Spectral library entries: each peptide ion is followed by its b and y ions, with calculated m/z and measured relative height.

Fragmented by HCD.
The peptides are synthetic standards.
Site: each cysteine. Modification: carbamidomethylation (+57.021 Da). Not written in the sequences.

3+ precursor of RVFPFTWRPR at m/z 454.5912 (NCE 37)
175.119 25 y1
202.126 2 b3 2+
250.653 3 b4 2+
256.177 12 b2
272.172 24 y2
307.680 4 y4 2+
358.204 4 y5 2+
403.245 100 b3
428.273 2 y3
431.738 2 y6 2+
480.264 24 y7 2+
500.298 2 b4
545.801 3 b8 2+
553.798 16 y8 2+
594.327 2 b9 2+
603.333 16 y9 2+
614.352 7 y4
647.366 14 b5
715.400 7 y5
748.414 5 b6
862.468 4 y6
934.493 3 b7
959.521 5 y7

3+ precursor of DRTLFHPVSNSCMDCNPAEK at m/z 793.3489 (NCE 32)
147.113 16 y1
385.701 48 b6 2+
434.227 16 b7 2+
444.245 28 y4
483.761 18 b8 2+
627.815 15 b11 2+
633.336 32 b5
707.830 17 b12 2+
718.319 15 y6
770.394 100 b6
804.826 11 y14 2+
830.864 18 b14 2+
833.346 19 y7
964.386 17 y8
967.901 23 b16 2+
1124.417 14 y9
1211.449 14 y10
1412.524 34 y12

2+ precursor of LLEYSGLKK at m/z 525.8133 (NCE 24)
147.113 5 y1
227.175 45 b2
275.208 3 y2
356.218 12 b3
412.729 13 y7 2+
445.313 3 y4
469.271 22 y8 2+
519.281 1 b4
532.345 10 y5
663.335 1 b6
695.409 30 y6
776.419 1 b7
824.451 100 y7
904.514 1 b8
937.535 15 y8

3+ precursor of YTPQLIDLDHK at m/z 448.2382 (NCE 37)
142.589 1 y2 2+
147.113 16 y1
200.103 1 y3 2+
256.645 4 y4 2+
265.118 20 b2
284.172 100 y2
314.158 2 y5 2+
370.701 2 y6 2+
399.199 26 y3
490.230 7 b4
512.283 25 y4
539.798 3 y9 2+
603.314 3 b5
627.310 50 y5
740.394 23 y6
853.478 24 y7
981.536 4 y8

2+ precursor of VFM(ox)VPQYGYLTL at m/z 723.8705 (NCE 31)
132.102 17 y1
233.150 92 y2
247.144 14 b2
394.180 100 b3
493.248 14 b4
718.359 16 b6
938.444 38 b8
954.493 26 y8
1101.507 31 b9

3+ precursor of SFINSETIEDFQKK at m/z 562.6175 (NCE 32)
147.113 15 y1
235.108 100 b2
275.208 20 y2
275.671 2 y4 2+
333.184 2 y5 2+
348.192 7 b3
397.706 3 y6 2+
403.266 10 y3
454.248 4 y7 2+
462.235 2 b4
504.772 16 y8 2+
549.267 2 b5
550.335 34 y4
569.293 14 y9 2+
612.809 52 y10 2+
665.362 36 y5
669.830 98 y11 2+
726.372 77 y12 2+
770.370 1 b13 2+
794.404 74 y6
799.907 2 y13 2+
907.488 43 y7
1008.536 59 y8
1137.579 21 y9
1224.611 35 y10
1338.654 8 y11

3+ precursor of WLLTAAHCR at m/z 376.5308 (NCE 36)
168.078 2 y2 2+
175.119 47 y1
236.608 53 y3 2+
272.126 24 y4 2+
300.171 4 b2
307.645 20 y5 2+
335.150 57 y2
358.169 20 y6 2+
472.209 68 y3
543.246 87 y4
614.283 90 y5
715.330 100 y6
828.414 15 y7